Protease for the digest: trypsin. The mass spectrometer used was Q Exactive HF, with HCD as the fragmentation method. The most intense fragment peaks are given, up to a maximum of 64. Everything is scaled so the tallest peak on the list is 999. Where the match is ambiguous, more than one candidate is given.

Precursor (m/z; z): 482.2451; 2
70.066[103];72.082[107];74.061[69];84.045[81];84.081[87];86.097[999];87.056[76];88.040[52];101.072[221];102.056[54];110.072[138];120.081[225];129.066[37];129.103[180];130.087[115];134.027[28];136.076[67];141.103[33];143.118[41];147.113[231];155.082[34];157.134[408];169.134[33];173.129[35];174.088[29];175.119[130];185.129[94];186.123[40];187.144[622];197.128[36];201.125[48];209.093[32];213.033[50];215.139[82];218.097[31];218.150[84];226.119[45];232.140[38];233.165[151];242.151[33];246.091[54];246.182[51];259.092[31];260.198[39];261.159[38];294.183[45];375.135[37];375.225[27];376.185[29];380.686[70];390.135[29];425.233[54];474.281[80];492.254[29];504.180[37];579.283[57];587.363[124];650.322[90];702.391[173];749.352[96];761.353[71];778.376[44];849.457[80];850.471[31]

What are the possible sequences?
TLNMEEVK (confidence 0.95)

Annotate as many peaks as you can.
- 147.113: y(1)
- 246.182: y(2)
- 375.225: y(3)
- 749.352: y(6)
- 215.139: b(2)
- 129.103: y(1)-H2O
- 130.087: y(1)-NH3
- 197.128: b(2)-H2O
- 74.061: a(1)
- 187.144: a(2)
- 375.135: int NME
- 390.135: int MEE
- 504.180: int NMEE
- 72.082: imm V
- 84.045: imm E-H2O
- 84.081: imm K-NH3
- 86.097: imm L/I
- 87.056: imm N
- 102.056: imm E

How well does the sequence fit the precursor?
Using the theoretical m/z of 482.2444, one obtains an error of +1.4 ppm.